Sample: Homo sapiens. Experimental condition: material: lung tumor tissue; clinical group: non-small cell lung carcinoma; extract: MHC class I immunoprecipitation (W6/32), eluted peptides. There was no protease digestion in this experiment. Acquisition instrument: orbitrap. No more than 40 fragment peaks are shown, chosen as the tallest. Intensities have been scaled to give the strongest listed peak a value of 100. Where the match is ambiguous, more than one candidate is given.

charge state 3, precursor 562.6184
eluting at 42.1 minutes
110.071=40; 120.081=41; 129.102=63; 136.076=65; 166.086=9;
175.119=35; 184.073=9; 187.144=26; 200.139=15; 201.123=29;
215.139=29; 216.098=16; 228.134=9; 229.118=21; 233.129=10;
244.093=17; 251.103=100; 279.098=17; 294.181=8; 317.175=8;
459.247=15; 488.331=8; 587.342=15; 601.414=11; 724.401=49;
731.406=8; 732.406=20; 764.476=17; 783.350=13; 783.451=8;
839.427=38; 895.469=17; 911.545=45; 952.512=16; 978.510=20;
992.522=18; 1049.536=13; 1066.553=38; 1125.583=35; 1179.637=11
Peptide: DYVEINIDHKFHR
Posterior probability: 99%
Close rivals: nothing close
Elemental formula: C76H112N22O22; Matched intensity: 58%; Neutral mass: 1684.833 Da
Assignments:
m/z 175.12: y1
m/z 459.25: y3
m/z 587.34: y4
m/z 724.40: y5
m/z 839.43: y6
m/z 952.51: y7
m/z 1066.55: y8
m/z 1179.64: y9
m/z 279.10: b2
m/z 1049.54: y8-NH3
m/z 251.10: a2
m/z 200.14: int(IN-CO)
m/z 201.12: int(VE-CO)
m/z 228.13: int(IN)
m/z 229.12: int(VE)
m/z 110.07: H immonium
m/z 120.08: F immonium
m/z 136.08: Y immonium